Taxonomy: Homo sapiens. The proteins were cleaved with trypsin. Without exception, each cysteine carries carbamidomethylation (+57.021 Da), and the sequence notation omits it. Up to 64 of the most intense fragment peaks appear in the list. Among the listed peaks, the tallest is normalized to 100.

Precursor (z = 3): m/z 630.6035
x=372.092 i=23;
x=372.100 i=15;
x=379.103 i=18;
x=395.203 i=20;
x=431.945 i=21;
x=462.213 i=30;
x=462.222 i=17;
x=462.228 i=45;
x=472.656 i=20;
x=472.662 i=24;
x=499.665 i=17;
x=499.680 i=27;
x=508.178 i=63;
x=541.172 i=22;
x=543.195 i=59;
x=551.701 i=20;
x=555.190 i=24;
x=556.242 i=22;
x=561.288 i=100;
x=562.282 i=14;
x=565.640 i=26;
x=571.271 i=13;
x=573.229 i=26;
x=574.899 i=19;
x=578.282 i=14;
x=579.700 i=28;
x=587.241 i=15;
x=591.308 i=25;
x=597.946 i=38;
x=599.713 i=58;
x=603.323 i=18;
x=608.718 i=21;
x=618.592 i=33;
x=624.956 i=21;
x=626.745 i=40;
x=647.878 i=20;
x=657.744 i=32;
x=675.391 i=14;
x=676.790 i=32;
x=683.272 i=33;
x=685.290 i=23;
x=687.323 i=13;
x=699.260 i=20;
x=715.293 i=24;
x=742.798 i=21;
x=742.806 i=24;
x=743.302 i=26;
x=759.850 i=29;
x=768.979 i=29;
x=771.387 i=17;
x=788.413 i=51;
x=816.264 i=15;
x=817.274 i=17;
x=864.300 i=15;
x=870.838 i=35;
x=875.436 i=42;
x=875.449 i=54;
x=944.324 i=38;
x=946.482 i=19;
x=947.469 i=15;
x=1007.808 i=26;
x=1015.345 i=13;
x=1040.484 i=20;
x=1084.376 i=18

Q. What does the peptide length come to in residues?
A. It contains 16 residues.

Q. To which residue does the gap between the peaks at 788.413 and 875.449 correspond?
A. The difference is 87.036, which corresponds to serine (S), residue mass 87.032.

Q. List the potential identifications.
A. Y[+79.9663]QGRDDEASNLVGEEK
Probability: 0.99

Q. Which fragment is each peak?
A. b2 = 372.092, y4 = 462.222, b7 2+ = 472.662, b8-NH3 2+ = 499.665, b8 2+ = 508.178, b9 2+ = 551.701, y5 = 561.288, parent-H3PO4 3+ = 597.946, b10-H2O 2+ = 599.713, b10 2+ = 608.718, b13 2+ = 743.302, y14 2+ = 759.850, y7-NH3 = 771.387, y7 = 788.413, y8 = 875.449, b7 = 944.324, y9 = 946.482, b8 = 1015.345, b9-H2O = 1084.376

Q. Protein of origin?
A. Rho GTPase-activating protein 18 (ARHGAP18, Q8N392), residues 201 to 216.